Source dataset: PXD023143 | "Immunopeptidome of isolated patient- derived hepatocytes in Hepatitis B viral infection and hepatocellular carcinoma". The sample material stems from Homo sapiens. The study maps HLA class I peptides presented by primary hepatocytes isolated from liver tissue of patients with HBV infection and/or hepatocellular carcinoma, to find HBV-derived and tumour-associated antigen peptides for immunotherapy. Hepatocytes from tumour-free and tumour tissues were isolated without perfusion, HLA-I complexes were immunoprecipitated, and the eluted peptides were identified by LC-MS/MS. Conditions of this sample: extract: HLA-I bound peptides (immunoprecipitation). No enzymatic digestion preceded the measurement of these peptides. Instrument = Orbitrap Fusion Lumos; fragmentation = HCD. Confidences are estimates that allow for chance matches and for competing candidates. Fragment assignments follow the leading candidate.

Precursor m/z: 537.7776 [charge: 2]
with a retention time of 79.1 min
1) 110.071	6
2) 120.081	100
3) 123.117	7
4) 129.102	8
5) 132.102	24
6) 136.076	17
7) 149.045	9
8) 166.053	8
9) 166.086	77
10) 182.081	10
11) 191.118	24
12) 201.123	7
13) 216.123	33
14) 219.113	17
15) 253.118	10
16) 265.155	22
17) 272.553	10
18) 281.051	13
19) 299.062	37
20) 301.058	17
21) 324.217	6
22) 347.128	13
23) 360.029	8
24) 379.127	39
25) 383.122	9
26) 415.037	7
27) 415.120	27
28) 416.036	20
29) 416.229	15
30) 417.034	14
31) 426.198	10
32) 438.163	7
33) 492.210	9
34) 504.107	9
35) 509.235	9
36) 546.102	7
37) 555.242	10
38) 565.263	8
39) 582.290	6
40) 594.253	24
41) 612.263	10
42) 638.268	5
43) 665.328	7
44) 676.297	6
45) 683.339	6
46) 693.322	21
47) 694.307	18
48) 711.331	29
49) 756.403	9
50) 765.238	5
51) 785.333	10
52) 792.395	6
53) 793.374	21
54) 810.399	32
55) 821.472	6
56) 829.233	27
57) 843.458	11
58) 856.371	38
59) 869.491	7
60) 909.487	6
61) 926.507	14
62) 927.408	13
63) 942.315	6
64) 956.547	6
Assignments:
m/z 166.086: y1
m/z 265.155: y2
m/z 555.242: b5
m/z 612.263: b6
m/z 711.331: b7
m/z 810.399: b8
m/z 438.163: b4-H2O
m/z 594.253: b6-H2O
m/z 693.322: b7-H2O
m/z 694.307: b7-NH3
m/z 792.395: b8-H2O
m/z 793.374: b8-NH3
m/z 683.339: a7
m/z 426.198: PDNV internal
m/z 582.290: PDNVGV internal
m/z 120.081: F immonium
Likeliest peptide: EPDNVGVVVF (99%)
Calculated mass: 1073.5393 Da | Share of listed intensity explained: 39% | Bond coverage: 5 of 9 | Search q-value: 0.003 | Protein match: ATP synthase F(1) complex subunit alpha, mitochondrial (ATP5F1A, P25705) | Position in protein: 110-119
Probable co-eluting peptide: FGLARIYSF, 2+, precursor 537.29. Ions: y2 253.118, y6 756.403, b7 821.472, y7 869.491, y8 926.507